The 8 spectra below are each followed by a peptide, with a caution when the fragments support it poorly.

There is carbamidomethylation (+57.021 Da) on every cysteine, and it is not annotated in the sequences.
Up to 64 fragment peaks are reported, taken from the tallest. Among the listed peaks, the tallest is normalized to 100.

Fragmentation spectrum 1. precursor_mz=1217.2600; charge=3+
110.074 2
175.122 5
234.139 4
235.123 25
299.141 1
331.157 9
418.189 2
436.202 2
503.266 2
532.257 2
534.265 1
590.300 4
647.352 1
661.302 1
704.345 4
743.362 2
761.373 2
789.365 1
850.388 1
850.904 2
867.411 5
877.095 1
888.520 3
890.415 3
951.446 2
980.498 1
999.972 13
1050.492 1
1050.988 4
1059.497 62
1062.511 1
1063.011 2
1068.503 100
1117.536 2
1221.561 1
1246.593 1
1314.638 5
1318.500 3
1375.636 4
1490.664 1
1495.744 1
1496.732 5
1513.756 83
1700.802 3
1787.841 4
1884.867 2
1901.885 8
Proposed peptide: ALGLLAAGFCPAVLCHPNSPLDEENLTQENQDR
Estimated confidence: fairly confident
Modified residues: only the fixed ones
From protein: Alpha-1-antichymotrypsin (SERPINA3, P01011)
Order not fixed by the main ion series: A1-C15, P20-L21, N25-L26, N30-D32
Peaks accounted for: 175.122 = y_1 | 532.257 = y_4 | 661.302 = y_5 | 331.157 = y_5++ | 789.365 = y_6 | 890.415 = y_7 | 1117.536 = y_9 | 1246.593 = y_10 | 1375.636 = y_11 | 1490.664 = y_12 | 1700.802 = y_14 | 850.904 = y_14++ | 1787.841 = y_15 | 1901.885 = y_16 | 951.446 = y_16++ | 999.972 = y_17++ | 1068.503 = y_18++ | 1884.867 = y_16-NH3 | 1059.497 = y_18-H2O++ | 235.123 = HP internal | 299.141 = PNS internal | 436.202 = HPNS internal | 110.074 = immonium H

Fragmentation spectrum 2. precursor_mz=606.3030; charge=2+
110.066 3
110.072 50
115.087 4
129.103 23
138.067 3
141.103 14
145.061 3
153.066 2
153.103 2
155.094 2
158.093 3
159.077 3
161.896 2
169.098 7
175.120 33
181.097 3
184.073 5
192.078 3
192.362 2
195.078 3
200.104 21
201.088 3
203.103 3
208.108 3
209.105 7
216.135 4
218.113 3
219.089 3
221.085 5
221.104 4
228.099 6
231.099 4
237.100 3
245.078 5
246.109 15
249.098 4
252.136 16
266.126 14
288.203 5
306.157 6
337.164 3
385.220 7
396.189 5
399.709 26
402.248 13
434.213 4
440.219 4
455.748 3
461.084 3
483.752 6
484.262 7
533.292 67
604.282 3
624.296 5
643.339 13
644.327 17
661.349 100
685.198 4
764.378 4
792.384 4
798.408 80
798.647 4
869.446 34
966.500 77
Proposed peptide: SGTPAHQMNLR
Estimated confidence: confident
Modified residues: none
From protein: Fermitin family homolog 2 (FERMT2, Q96AC1)
Order not fixed by the main ion series: S1-G2
Peaks accounted for: 175.120 = y_1 | 288.203 = y_2 | 402.248 = y_3 | 533.292 = y_4 | 661.349 = y_5 | 798.408 = y_6 | 399.709 = y_6++ | 869.446 = y_7 | 966.500 = y_8 | 483.752 = y_8++ | 145.061 = b_2 | 246.109 = b_3 | 158.093 = y_1-NH3 | 385.220 = y_3-NH3 | 644.327 = y_5-NH3 | 228.099 = b_3-H2O | 396.189 = b_5-H2O | 218.113 = a_3 | 141.103 = PA-CO internal | 159.077 = GT internal | 169.098 = PA internal | 209.105 = AH internal | 266.126 = HQ internal | 306.157 = PAH internal | 337.164 = AHQ internal | 110.072 = immonium H

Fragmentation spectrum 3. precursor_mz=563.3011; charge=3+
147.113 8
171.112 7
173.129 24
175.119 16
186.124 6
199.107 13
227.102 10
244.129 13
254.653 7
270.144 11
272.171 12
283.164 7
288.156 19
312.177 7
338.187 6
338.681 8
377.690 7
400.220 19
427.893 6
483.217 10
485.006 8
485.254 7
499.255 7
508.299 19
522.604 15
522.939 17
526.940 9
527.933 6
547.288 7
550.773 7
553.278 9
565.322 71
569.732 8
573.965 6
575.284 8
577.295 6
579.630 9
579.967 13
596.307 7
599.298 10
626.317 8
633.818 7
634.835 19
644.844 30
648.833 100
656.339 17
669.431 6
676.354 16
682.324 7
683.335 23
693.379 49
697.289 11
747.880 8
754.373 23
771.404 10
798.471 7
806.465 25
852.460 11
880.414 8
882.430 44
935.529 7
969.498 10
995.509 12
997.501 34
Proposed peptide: KDGVPEGAQLQGPVHR
Estimated confidence: confident
Modified residues: none
From protein: Y-box-binding protein 3 (YBX3, P16989)
Order not fixed by the main ion series: K1-D2, G3-V4, P5-E6, P13-V14
Peaks accounted for: 175.119 = y_1 | 312.177 = y_2 | 508.299 = y_4 | 254.653 = y_4++ | 565.322 = y_5 | 283.164 = y_5++ | 693.379 = y_6 | 806.465 = y_7 | 644.844 = y_12++ | 244.129 = b_2 | 400.220 = b_4 | 626.317 = b_6 | 683.335 = b_7 | 754.373 = b_8 | 377.690 = b_8++ | 882.430 = b_9 | 995.509 = b_10 | 676.354 = y_6-NH3 | 338.681 = y_6-NH3++ | 227.102 = b_2-NH3 | 483.217 = PEGAQ internal | 596.307 = PEGAQL internal

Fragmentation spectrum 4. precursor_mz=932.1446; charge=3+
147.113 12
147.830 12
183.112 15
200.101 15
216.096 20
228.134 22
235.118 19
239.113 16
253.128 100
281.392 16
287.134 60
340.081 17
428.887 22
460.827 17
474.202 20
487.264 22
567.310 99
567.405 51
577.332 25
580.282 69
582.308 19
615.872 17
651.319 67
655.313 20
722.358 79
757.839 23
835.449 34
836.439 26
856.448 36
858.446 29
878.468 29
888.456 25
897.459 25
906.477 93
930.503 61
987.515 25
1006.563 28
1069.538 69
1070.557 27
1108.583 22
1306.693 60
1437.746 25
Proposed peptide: TNALTVQQLTAAQQ[Deamidated]QQYALAAAQQPH
Estimated confidence: doubtful
Lower-ranked matches: TNALTVQQLTAAQQQ[Deamidated]QYALAAAQQPH (doubtful); TNALTVQQLTAAQ[Deamidated]QQQYALAAAQQPH (doubtful); TNALTVQQLTAAQQQQYALAAAQQPH isolated at M+1 (doubtful)
Peaks accounted for, assuming the first: 253.128 = y_2 | 580.282 = y_5 | 651.319 = y_6 | 722.358 = y_7 | 906.477 = y_9 | 1069.538 = y_10 | 216.096 = b_2 | 287.134 = b_3 | 856.448 = b_8 | 235.118 = y_2-H2O | 200.101 = AQ internal | 228.134 = VQ internal

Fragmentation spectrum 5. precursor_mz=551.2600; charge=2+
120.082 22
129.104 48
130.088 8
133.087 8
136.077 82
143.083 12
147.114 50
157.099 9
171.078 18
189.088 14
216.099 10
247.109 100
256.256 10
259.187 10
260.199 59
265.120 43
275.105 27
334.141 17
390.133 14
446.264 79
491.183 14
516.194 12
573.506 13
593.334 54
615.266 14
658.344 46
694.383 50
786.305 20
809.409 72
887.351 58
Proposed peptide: EYDTFGELK
Estimated confidence: fairly confident
Modified residues: none
From protein: Fumarate hydratase, mitochondrial (FH, P07954)
Order not fixed by the main ion series: E1-Y2, G6-E7
Peaks accounted for: 147.114 = y_1 | 260.199 = y_2 | 446.264 = y_4 | 593.334 = y_5 | 694.383 = y_6 | 809.409 = y_7 | 129.104 = y_1-H2O | 130.088 = y_1-NH3 | 275.105 = b_2-H2O | 390.133 = b_3-H2O | 491.183 = b_4-H2O | 265.120 = a_2 | 334.141 = FGE internal | 120.082 = immonium F | 136.077 = immonium Y

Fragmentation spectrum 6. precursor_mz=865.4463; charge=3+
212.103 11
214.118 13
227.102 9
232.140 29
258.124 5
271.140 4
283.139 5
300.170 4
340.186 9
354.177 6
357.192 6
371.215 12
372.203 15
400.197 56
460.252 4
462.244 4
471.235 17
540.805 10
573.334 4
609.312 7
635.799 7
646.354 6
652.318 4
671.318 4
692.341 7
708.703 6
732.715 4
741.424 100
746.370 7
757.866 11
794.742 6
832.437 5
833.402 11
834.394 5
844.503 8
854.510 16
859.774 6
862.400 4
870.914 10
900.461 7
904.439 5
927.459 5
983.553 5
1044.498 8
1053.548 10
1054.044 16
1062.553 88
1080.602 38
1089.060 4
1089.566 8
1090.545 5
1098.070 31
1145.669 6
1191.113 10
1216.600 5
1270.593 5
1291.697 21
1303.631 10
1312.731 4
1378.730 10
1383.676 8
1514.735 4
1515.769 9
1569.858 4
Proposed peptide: [Carbamyl]-GLWAPNLHFHSPNPEIPALLDGR
Estimated confidence: confident
Modified residues: carbamylation on the N-terminus
From protein: Fatty acid synthase (FASN, P49327)
Order not fixed by the main ion series: G1-L2, P5-L7, H8-H10, P12-N13, P17-A18, L20-D21, G22-R23
Peaks accounted for: 232.140 = y_2 | 460.252 = y_4 | 573.334 = y_5 | 741.424 = y_7 | 371.215 = y_7++ | 854.510 = y_8 | 983.553 = y_9 | 1080.602 = y_10 | 540.805 = y_10++ | 1291.697 = y_12 | 646.354 = y_12++ | 1378.730 = y_13 | 900.461 = y_16++ | 1062.553 = y_19++ | 1098.070 = y_20++ | 1191.113 = y_21++ | 214.118 = b_2 | 400.197 = b_3 | 471.235 = b_4 | 1216.600 = b_10 | 1303.631 = b_11 | 652.318 = b_11++ | 1514.735 = b_13 | 757.866 = b_13++ | 870.914 = b_15++ | 927.459 = b_16++ | 1053.548 = y_19-H2O++ | 1054.044 = y_19-NH3++ | 1089.060 = y_20-H2O++ | 1089.566 = y_20-NH3++ | 862.400 = b_15-NH3++ | 372.203 = a_3 | 859.774 = precursor-NH3+++ | 212.103 = PN internal | 227.102 = PE internal | 258.124 = WA internal | 283.139 = APN internal | 300.170 = LW internal | 340.186 = PEI internal | 462.244 = PNLH internal | 609.312 = PNLHF internal | 746.370 = PNLHFH internal

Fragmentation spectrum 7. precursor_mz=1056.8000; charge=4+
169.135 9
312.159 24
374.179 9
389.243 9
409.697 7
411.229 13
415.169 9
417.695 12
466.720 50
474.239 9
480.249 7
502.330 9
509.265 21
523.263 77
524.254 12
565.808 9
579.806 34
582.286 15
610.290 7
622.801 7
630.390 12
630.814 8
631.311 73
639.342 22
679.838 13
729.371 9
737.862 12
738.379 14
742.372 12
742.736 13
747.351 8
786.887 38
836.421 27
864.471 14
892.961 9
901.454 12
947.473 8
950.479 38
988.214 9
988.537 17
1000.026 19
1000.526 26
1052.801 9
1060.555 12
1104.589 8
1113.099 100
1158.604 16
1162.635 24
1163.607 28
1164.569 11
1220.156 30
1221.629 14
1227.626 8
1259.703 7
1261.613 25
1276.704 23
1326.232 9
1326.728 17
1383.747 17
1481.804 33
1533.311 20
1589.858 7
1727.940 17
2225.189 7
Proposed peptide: [Acetyl]-PDGELHANLLCPVDVLDVPEGTLPDKQSTEQAIQLLEK
Estimated confidence: fairly confident
Modified residues: acetylation on the N-terminus
From protein: Iduronate 2-sulfatase (IDS, P22304)
Order not fixed by the main ion series: P1-C11, P12-V13, P19-L23, P24-Q27, S28-I33, L36-K38
Peaks accounted for: 389.243 = y_3 | 502.330 = y_4 | 630.390 = y_5 | 1259.703 = y_11 | 1727.940 = y_15 | 864.471 = y_15++ | 2225.189 = y_20 | 1113.099 = y_20++ | 1162.635 = y_21++ | 1220.156 = y_22++ | 1276.704 = y_23++ | 1326.232 = y_24++ | 1383.747 = y_25++ | 1481.804 = y_27++ | 988.214 = y_27+++ | 1104.589 = y_20-NH3++ | 622.801 = b_11-H2O++ | 312.159 = PVD internal | 411.229 = PVDV internal | 639.342 = PVDVLD internal | 1326.728 = y_24++ M+1

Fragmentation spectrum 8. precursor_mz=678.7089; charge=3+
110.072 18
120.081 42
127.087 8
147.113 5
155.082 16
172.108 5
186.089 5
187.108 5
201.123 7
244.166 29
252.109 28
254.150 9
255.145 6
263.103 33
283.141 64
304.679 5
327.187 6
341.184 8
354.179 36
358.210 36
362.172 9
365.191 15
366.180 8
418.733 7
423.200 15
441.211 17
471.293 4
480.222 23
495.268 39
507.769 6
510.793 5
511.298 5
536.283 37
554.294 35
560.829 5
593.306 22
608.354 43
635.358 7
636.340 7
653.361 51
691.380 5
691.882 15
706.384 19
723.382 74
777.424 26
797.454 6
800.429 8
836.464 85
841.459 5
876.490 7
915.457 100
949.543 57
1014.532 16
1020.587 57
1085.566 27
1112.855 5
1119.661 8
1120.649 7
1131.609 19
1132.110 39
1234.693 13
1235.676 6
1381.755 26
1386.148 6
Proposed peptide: PGQASLVFDVALLDLHNPK
Estimated confidence: confident
Modified residues: none
From protein: Peptidyl-prolyl cis-trans isomerase FKBP9 (FKBP9, O95302)
Order not fixed by the main ion series: P1-G2
Peaks accounted for: 147.113 = y_1 | 244.166 = y_2 | 358.210 = y_3 | 495.268 = y_4 | 608.354 = y_5 | 304.679 = y_5++ | 723.382 = y_6 | 836.464 = y_7 | 418.733 = y_7++ | 949.543 = y_8 | 1020.587 = y_9 | 510.793 = y_9++ | 1119.661 = y_10 | 1234.693 = y_11 | 1381.755 = y_12 | 691.380 = y_12++ | 797.454 = y_14++ | 876.490 = y_16++ | 155.082 = b_2 | 283.141 = b_3 | 354.179 = b_4 | 441.211 = b_5 | 554.294 = b_6 | 653.361 = b_7 | 800.429 = b_8 | 915.457 = b_9 | 1014.532 = b_10 | 1085.566 = b_11 | 341.184 = y_3-NH3 | 423.200 = b_5-H2O | 536.283 = b_6-H2O | 635.358 = b_7-H2O | 636.340 = b_7-NH3 | 127.087 = a_2 | 255.145 = a_3 | 186.089 = GQ internal | 201.123 = SL internal | 252.109 = HN internal | 263.103 = FD internal | 362.172 = VFD internal | 365.191 = LHN internal | 366.180 = DLH internal | 480.222 = DLHN internal | 110.072 = immonium H | 120.081 = immonium F | 511.298 = y_9++ M+1

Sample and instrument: The sample analysed here came from Homo sapiens. Fragmentation was carried out by HCD.